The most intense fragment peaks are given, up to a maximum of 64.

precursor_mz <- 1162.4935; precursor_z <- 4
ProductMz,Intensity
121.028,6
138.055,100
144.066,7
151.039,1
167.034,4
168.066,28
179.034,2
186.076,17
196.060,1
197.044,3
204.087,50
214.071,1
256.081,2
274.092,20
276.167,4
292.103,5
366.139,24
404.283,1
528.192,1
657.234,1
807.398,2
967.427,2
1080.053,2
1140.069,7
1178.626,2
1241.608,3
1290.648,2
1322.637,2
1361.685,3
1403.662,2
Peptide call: (tmtpro)-VC(cam)QDC(cam)PLLAPLN(HexNAc5Hex6NeuAc2)DTR via the M+1 peak
Confidence: 0.90
Mods: a TMTpro tag on the N-terminus, carbamidomethylation on C2, carbamidomethylation on C5 and an N-glycan of composition HexNAc5Hex6NeuAc2 on N12 | Molecular formula: C179[13C]7H306N30[15N]2O99S2 | Monoisotopic mass: 4644.9511 Da | Intensity explained: 92% | Bond coverage: 6 of 14 | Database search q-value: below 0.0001 | Source protein: Alpha-2-HS-glycoprotein (AHSG, P02765) | Residues: 145-159 | Residues the ladder does not order: C2-D4, P6-L8, P10-D13, T14-R15
Annotated peaks: 276.167 -> y2; 404.283 -> b1; 807.398 -> b4; 967.427 -> b5; 1290.648 -> b8; 1361.685 -> b9; 138.055 -> HexNAc fragment oxonium; 144.066 -> HexNAc fragment oxonium; 168.066 -> HexNAc-2H2O oxonium; 186.076 -> HexNAc-H2O oxonium; 204.087 -> HexNAc oxonium; 274.092 -> NeuAc-H2O oxonium; 292.103 -> NeuAc oxonium; 366.139 -> HexHexNAc oxonium; 528.192 -> Hex2HexNAc oxonium; 657.234 -> HexHexNAcNeuAc oxonium; 1140.069 -> Y1 2+; 1241.608 -> Y2 2+; 1322.637 -> Y3 2+; 1403.662 -> Y4 2+

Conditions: The sample analysed here came from Homo sapiens. Protein cleavage by trypsin. Fragmentation by HCD; spectra measured on Orbitrap Ascend.